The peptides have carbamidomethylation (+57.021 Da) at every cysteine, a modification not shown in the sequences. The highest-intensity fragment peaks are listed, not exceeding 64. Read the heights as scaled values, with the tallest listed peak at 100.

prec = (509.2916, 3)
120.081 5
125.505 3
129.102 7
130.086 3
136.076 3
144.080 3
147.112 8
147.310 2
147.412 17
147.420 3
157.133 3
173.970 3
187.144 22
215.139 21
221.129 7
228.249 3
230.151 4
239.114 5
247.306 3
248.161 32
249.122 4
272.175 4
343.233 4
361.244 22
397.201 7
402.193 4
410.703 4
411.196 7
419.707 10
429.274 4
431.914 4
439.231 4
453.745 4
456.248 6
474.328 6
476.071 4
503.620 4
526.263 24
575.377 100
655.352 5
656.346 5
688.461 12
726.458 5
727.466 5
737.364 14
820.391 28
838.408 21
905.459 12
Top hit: ITHSSPNTITILTK
Estimated confidence: almost certain, 99%
Monoisotopic mass: 1524.8512 Da; Bonds covered: 10 of 13; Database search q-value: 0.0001; Observed mass: 1524.853 Da
Interpreted peaks: {"147.11": "y1", "248.16": "y2", "361.24": "y3", "474.33": "y4", "575.38": "y5", "688.46": "y6", "215.14": "b2", "439.23": "b4", "526.26": "b5", "737.36": "b7", "838.41": "b8", "419.71": "b8²⁺", "129.10": "y1-H2O", "130.09": "y1-NH3", "230.15": "y2-H2O", "343.23": "y3-H2O", "820.39": "b8-H2O", "410.70": "b8-H2O²⁺", "411.20": "b8-NH3²⁺", "187.14": "a2", "503.62": "precursor-NH3³⁺", "239.11": "internal-TH", "429.27": "internal-TITI"}

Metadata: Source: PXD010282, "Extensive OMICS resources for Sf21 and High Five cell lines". The study's record names Spodoptera frugiperda and Trichoplusia ni. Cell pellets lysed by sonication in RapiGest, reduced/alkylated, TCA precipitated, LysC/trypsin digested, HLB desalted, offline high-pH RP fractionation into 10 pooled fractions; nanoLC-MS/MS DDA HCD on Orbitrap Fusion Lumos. Conditions of this sample: strain: High Five; material: cells; extract: tryptic peptides, high pH reversed-phase prefractionated; method: MaxQuant Andromeda peak list, HCD FTMS. Digestion enzyme: trypsin. Fragment m/z values are singly charged equivalents where a charge could be assigned, and as recorded otherwise.